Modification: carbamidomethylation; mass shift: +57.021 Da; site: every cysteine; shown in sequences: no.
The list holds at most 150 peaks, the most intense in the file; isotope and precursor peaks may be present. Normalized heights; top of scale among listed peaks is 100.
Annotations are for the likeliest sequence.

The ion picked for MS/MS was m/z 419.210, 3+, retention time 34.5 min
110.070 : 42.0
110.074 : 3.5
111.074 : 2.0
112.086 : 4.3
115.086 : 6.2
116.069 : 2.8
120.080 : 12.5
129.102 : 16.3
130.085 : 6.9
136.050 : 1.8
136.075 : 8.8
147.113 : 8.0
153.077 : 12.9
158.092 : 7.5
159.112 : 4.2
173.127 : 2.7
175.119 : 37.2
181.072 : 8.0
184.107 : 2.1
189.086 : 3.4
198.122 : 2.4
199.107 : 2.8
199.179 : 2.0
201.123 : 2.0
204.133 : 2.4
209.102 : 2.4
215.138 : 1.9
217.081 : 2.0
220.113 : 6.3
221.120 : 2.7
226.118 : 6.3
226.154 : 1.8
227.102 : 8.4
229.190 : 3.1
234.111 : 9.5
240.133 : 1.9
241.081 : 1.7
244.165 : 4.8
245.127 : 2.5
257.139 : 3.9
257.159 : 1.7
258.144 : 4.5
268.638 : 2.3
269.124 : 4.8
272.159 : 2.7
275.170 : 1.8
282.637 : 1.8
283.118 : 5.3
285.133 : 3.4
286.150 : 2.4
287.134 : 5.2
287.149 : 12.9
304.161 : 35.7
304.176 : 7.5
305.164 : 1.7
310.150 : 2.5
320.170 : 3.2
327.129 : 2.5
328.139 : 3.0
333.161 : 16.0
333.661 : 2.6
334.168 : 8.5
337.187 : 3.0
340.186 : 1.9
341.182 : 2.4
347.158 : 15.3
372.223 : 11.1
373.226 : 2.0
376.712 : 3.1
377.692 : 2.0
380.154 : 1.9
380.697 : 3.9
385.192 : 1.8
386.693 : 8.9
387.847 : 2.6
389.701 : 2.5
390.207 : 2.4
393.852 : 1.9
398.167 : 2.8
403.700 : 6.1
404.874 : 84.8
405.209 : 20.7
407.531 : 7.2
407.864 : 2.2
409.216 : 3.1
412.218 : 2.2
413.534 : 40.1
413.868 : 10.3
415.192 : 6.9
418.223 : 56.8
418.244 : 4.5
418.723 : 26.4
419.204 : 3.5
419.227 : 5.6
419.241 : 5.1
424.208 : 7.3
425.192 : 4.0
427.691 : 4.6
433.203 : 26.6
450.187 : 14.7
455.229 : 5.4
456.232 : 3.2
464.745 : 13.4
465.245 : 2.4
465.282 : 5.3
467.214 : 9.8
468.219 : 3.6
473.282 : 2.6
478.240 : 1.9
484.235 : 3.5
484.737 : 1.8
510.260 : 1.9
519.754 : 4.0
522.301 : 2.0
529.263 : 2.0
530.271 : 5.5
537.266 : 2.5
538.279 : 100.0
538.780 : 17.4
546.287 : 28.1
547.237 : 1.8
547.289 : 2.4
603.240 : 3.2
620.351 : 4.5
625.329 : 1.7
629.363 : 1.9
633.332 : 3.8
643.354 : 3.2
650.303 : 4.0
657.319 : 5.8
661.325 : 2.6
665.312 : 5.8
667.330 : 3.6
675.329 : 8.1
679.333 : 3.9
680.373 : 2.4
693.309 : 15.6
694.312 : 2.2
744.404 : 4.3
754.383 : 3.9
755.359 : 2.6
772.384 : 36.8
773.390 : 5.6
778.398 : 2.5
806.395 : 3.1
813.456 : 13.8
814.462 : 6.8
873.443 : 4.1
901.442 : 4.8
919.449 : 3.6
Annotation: 110.07: immonium H; 111.07: immonium H 13C; 112.09: immonium R-NH3; 120.08: immonium F; 153.08: a1; 158.09: y1-NH3; 175.12: y1; 181.07: b1; 199.11: int PE-CO; 227.10: int PE; 234.11: b3-NH3++; 282.64: b4-NH3++; 286.15: y2-H2O; 287.13: y2-NH3; 304.16: y2; 304.18: int FR; 305.16: y2 13C; 328.14: b2; 340.19: int PEL; 347.16: b5-NH3++; 377.69: y6-H2O++; 386.69: y6++; 403.70: b6-NH3++; 413.53: precursor-NH3+++; 413.87: precursor-NH3+++ 13C; 415.19: y3-H2O; 433.20: y3; 464.75: y7++; 465.25: y7++ 13C; 467.21: b3-NH3; 468.22: b3-NH3 13C; 529.26: y4-NH3; 530.27: int FRPE; 538.28: y8++; 538.78: y8++ 13C; 546.29: y4; 547.29: y4 13C; 657.32: y5-H2O; 675.33: y5; 693.31: b5-NH3; 694.31: b5-NH3 13C; 755.36: y6-NH3; 772.38: y6; 773.39: y6 13C; 806.40: b6-NH3
Match: (+43.01)-HFRPELEER [confident]
Mods: carbamylation on the N-terminus; Molecular formula: C54H82N18O17; Monoisotopic mass: 1254.6105 Da; Share of listed intensity explained: 49%; Neutral mass: 1254.608 Da; Residues the ladder does not order: none

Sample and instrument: This one is from Homo sapiens. Sample conditions: clinical group: histologically normal; time: adult; material: spinal cord; extract: basic reversed-phase peptide fractionation; method: basic reversed-phase fractionation, LTQ Orbitrap Elite; fraction: 21. The proteins had been digested by trypsin. The data were collected using HCD fragmentation.